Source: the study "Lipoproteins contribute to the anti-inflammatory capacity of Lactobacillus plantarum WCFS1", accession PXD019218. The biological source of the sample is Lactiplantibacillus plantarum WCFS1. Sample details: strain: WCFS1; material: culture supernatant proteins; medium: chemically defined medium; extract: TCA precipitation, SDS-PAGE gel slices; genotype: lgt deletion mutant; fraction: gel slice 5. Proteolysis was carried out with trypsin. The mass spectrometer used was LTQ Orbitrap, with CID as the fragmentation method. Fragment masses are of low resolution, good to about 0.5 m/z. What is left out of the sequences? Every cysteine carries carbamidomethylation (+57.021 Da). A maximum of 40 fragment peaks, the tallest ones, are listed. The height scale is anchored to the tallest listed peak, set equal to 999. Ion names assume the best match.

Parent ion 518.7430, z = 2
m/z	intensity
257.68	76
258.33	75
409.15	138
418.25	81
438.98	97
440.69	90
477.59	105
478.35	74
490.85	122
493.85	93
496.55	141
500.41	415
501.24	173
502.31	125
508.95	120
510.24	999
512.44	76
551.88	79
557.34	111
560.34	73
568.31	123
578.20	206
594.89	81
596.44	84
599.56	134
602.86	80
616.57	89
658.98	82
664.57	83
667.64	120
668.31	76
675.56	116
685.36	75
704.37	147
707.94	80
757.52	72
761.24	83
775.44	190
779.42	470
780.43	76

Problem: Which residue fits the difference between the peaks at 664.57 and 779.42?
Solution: A gap of 114.85 fits aspartate (D), residue mass 115.03.

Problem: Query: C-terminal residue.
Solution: The residue is lysine (K).

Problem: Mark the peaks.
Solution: 418.25 is y_4, 664.57 is y_6 +M(+15.99)V, 779.42 is y_7 +D, 761.24 is b_7, 500.41 is y_5-NH3, 501.24 is y_5-NH3 iso1, 780.43 is y_7 iso1

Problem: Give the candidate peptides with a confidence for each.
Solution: WADM(+15.99)VAAEK
Posterior probability: 90%
Could also be: none

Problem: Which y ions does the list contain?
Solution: y4, y6 and y7.

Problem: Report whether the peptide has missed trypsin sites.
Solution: It has none.

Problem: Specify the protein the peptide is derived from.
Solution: Oligopeptide ABC transporter, substrate binding protein (oppA, F9UN51), residues 495 to 503.

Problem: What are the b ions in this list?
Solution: b7.